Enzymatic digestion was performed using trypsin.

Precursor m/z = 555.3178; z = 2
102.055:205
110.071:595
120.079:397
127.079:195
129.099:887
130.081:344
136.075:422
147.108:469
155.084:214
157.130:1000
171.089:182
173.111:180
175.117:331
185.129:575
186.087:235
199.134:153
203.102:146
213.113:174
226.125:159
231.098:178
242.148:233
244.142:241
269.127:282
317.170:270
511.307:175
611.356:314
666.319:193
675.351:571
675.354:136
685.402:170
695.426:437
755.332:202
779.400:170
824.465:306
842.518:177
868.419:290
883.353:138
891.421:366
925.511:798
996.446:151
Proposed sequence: AITEAINHIK (0.90)
PTMs: none
Chemical formula: C49H84N14O15
Calculated monoisotopic mass: 1108.6241 Da
Error: -2.7 ppm
Intensity explained: 24%
Precursor neutral mass: 1108.621 Da
Peak identities: 511.307 [y4] | 695.426 [y6] | 824.465 [y7] | 925.511 [y8] | 185.129 [b2] | 102.055 [imm(E)] | 110.071 [imm(H)]